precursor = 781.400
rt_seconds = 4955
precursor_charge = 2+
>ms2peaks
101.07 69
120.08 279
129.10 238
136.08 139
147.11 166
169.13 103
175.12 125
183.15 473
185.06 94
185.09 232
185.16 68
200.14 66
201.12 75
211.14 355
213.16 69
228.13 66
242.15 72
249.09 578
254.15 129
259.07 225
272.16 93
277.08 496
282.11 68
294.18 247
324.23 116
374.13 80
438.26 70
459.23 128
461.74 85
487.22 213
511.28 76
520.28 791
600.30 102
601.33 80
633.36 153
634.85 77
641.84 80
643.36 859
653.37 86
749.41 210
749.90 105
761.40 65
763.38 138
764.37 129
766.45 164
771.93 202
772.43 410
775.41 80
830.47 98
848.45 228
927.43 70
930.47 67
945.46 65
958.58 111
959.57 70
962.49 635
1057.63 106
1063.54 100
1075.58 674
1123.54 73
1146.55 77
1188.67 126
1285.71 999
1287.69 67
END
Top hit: M[Oxidation]EPIINSQLPEFK
How sure: 50%
Close rivals: M[Oxidation]EPIINSQIPEFK, probability 50%
The I/L forms fit the peaks equally well.
Measured neutral mass: 1560.785 Da
Ion assignments, assuming the first:
* 147.11 = y1
* 294.18 = y2
* 520.28 = y4
* 633.36 = y5
* 848.45 = y7
* 962.49 = y8
* 1075.58 = y9
* 1188.67 = y10
* 1285.71 = y11
* 643.36 = y11^2
* 277.08 = b2
* 487.22 = b4
* 600.30 = b5
* 129.10 = y1-H2O
* 945.46 = y8-NH3
* 634.85 = y11-NH3^2
* 259.07 = b2-H2O
* 249.09 = a2
* 459.23 = a4
* 183.15 = internal-PI-CO
* 211.14 = internal-PI
* 242.15 = internal-QL
* 324.23 = internal-PII
* 653.37 = internal-PIINSQ
* 101.07 = imm. Q
* 120.08 = imm. F

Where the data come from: Digestion enzyme: trypsin. How were the spectra acquired? On Orbitrap Exploris 480, using HCD.